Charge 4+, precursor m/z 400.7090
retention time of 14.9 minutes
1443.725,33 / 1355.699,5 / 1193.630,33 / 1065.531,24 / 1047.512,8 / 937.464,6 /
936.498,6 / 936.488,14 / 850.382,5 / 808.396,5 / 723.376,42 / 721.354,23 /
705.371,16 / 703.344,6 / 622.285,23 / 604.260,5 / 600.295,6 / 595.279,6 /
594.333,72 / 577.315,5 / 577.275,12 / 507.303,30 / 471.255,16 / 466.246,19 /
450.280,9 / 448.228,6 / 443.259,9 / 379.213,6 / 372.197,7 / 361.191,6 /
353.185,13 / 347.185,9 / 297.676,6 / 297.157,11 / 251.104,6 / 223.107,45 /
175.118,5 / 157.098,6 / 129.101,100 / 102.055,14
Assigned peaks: 450.280 [y3], 507.303 [y4], 594.333 [y5], 297.676 [y5++], 723.376 [y6], 936.488 [y9], 1065.531 [y10], 1193.630 [y11], 1443.725 [y13], 157.098 [b2], 721.354 [b7], 577.315 [y5-NH3], 705.371 [y6-H2O], 353.185 [y6-H2O++], 1047.512 [y10-H2O], 703.344 [b7-H2O], 129.101 [a2], 223.107 [internal-SY-CO], 251.104 [internal-SY], 448.228 [internal-SGFR], 102.055 [Imm-E]
Interpretation: GVSYKEGGVESGFRK - confident
Modifications: none
Theoretical neutral mass: 1598.8053 Da
Error: +1.0 ppm
Bond coverage: 9 of 14
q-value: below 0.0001
Measured neutral mass: 1598.807 Da
Residues the ladder does not order: G1-V2, S3-Y4, G8-V9, F13-K15

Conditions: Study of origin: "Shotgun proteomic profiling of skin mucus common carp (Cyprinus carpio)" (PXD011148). Organism of origin: Cyprinus carpio. Digestion was done with trypsin. MS instrument: TripleTOF 5600.